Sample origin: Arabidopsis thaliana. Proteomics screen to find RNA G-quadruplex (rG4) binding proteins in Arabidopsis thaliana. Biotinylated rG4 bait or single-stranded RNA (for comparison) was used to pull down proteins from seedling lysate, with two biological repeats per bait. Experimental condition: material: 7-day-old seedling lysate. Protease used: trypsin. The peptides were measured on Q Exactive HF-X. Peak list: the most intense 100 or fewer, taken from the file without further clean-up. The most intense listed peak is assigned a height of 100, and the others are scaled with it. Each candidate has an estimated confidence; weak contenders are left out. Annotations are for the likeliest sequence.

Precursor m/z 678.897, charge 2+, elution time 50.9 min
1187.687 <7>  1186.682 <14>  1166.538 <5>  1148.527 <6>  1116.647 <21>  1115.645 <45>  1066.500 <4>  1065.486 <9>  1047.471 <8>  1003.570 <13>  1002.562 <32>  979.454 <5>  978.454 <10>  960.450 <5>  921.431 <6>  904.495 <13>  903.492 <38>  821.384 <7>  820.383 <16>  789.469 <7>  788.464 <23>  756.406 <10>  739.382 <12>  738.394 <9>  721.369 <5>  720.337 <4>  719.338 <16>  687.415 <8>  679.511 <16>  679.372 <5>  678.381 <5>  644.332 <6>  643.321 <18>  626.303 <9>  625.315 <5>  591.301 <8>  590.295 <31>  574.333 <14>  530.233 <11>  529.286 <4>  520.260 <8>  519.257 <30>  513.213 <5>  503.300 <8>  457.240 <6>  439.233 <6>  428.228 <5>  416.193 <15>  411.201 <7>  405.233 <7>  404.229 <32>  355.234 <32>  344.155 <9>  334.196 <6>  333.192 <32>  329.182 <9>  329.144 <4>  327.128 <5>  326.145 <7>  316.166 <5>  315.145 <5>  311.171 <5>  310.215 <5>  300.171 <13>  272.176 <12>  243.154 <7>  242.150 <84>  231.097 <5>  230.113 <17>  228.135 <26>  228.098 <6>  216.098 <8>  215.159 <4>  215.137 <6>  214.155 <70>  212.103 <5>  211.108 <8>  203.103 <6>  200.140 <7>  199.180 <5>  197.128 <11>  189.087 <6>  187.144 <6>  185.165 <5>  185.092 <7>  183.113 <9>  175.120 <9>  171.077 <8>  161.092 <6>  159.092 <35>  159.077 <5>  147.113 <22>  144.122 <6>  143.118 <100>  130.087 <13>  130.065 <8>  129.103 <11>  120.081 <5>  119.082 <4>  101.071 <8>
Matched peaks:
y1 +R: 175.12
y4 +SQI: 503.30
y5 +A: 574.33
y6 +L: 687.42
y7 +T: 788.46
y8 +D: 903.49
y9 +V: 1002.56
y10 +L: 1115.65
y11 +A: 1186.68
b2 +(cam)-IA: 242.15
b3 +L: 355.23
a1: 143.12
a2: 214.16
int SQI-H2O: 311.17
int SQI: 329.18
imm. Q: 101.07
a1 isotope: 144.12
a2 isotope: 215.16
b2 isotope: 243.15
y7 isotope: 789.47
y8 isotope: 904.50
y9 isotope: 1003.57
y10 isotope: 1116.65
y11 isotope: 1187.69
Match: (cam)-IALVDTLASQIR (80%)